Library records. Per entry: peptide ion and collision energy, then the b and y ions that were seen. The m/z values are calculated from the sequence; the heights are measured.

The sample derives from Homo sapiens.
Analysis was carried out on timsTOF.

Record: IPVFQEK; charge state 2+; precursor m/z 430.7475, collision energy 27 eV
- 211.14/91 b2
- 404.21/67 y3
- 551.28/100 y4
- 650.35/72 y5
- 747.40/18 y6

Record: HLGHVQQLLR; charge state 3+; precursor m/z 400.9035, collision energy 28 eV
- 251.15/43 b2
- 288.20/30 y2
- 308.17/47 b3
- 336.68/81 b6²⁺
- 445.23/41 b4
- 447.27/52 y7²⁺
- 657.40/100 y5
- 672.36/95 b6

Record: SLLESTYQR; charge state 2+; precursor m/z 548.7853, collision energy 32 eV
- 314.21/23 b3
- 466.24/27 y3
- 567.29/47 y4
- 654.32/77 y5
- 783.36/77 y6
- 896.45/100 y7

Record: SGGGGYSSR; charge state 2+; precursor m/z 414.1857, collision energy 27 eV
- 202.08/16 b3
- 349.18/33 y3
- 479.19/38 b6
- 512.25/34 y4
- 569.27/22 y5
- 626.29/36 y6
- 683.31/37 y7
- 740.33/100 y8

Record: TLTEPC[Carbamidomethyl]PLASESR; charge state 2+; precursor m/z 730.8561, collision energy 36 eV
- 262.15/31 y2
- 316.19/85 b3
- 391.19/67 y3
- 445.23/23 b4
- 478.23/41 y4
- 549.26/65 y5
- 702.31/42 b6
- 759.40/84 y7
- 912.45/85 b8
- 919.43/69 y8
- 983.49/27 b9
- 1016.48/100 y9
- 1070.52/43 b10
- 1145.53/17 y10
- 1246.57/20 y11

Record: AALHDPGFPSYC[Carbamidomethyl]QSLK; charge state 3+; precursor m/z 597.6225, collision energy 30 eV
- 393.22/43 b4
- 491.74/100 y8²⁺
- 508.25/48 b5
- 605.30/53 b6
- 635.32/34 y5
- 662.33/21 b7
- 798.38/41 y6
- 809.39/28 b8
- 885.41/26 y7
- 982.47/34 y8

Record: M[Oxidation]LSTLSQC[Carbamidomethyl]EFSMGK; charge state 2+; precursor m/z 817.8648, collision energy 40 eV
- 261.13/50 b2
- 348.16/80 b3
- 449.21/86 b4
- 569.28/61 y5
- 649.32/45 b6
- 698.32/100 y6
- 777.38/39 b7
- 858.35/77 y7
- 937.41/19 b8
- 986.41/49 y8
- 1073.44/22 y9
- 1186.52/8 y10
- 1287.57/34 y11

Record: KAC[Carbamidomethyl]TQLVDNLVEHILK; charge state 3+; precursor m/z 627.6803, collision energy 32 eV
- 510.34/62 y4
- 540.81/52 y9²⁺
- 572.29/55 b10²⁺
- 589.28/35 b5
- 639.38/35 y5
- 646.88/21 y11²⁺
- 702.36/100 b6
- 738.45/20 y6
- 761.44/55 y13²⁺
- 801.43/23 b7
- 851.53/39 y7
- 876.97/28 y15²⁺
- 916.46/35 b8
- 965.58/37 y8
- 1030.50/63 b9
- 1080.60/40 y9
- 1143.58/37 b10

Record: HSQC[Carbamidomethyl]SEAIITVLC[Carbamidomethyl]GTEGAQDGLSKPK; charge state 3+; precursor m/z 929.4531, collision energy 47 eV
- 513.19/50 b4
- 629.40/100 y6
- 670.34/91 b12²⁺
- 729.26/86 b6
- 744.43/27 y7
- 800.30/83 b7
- 913.38/11 b8
- 957.94/59 b18²⁺
- 1129.58/58 y11
- 1226.58/57 b11

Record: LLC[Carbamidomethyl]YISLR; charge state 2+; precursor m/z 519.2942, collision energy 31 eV
- 375.24/66 y3
- 387.21/34 b3
- 488.32/86 y4
- 651.38/71 y5
- 811.41/100 y6
- 924.50/33 y7

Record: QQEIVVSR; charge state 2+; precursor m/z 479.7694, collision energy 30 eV
- 257.12/12 b2
- 262.15/22 y2
- 361.22/43 y3
- 386.17/10 b3
- 460.29/89 y4
- 573.37/38 y5
- 598.32/11 b5
- 702.41/100 y6
- 784.42/10 b7
- 830.47/28 y7